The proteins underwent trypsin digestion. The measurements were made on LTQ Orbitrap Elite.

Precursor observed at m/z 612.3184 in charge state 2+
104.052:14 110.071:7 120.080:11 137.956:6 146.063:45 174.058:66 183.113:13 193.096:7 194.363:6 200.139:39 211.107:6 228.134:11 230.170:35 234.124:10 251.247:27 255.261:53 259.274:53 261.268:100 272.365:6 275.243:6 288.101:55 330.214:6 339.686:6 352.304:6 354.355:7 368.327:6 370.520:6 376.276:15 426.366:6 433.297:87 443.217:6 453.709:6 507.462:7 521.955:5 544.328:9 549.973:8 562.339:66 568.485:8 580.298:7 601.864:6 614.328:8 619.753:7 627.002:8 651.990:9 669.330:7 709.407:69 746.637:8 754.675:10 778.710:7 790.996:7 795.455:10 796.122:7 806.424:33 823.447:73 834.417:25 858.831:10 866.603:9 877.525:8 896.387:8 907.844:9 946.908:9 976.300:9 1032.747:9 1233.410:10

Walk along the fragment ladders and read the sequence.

The uncharged mass of the precursor at m/z 612.3184 (2+) is 1222.622 Da.

Take water plus a proton (19.018) as the start and read the y series from the C-terminus:
y1 376.276: +357.258 = K(+229.16)
y2 433.297: +57.021 = G
y3 562.339: +129.042 = E
y4 709.407: +147.068 = F
y5 823.447: +114.040 = N
Taking the last y ion from MH+ leaves 400.18 = an unresolved gap

b ions, from the N-terminus, starting at a proton (1.007):
b1 174.058: +173.051 = M with the terminal +42.01
b2 288.101: +114.043 = N

The complement of y 823.447 lies 113.09 from b 288.101: L/I

We match the spectrum to [+42.0106]-MNINFEGK[+229.1629], calculated mass 1222.622 Da. Telling L from I takes more than these masses.

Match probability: 99%
Fragment matches: 376.28 -> y1, 433.30 -> y2, 562.34 -> y3, 709.41 -> y4, 823.45 -> y5, 174.06 -> b1, 288.10 -> b2, 544.33 -> y3-H2O, 806.42 -> y5-NH3, 146.06 -> a1, 200.14 -> internal NI-CO, 228.13 -> internal NI, 104.05 -> immonium M, 120.08 -> immonium F, 230.17 -> cleaved tag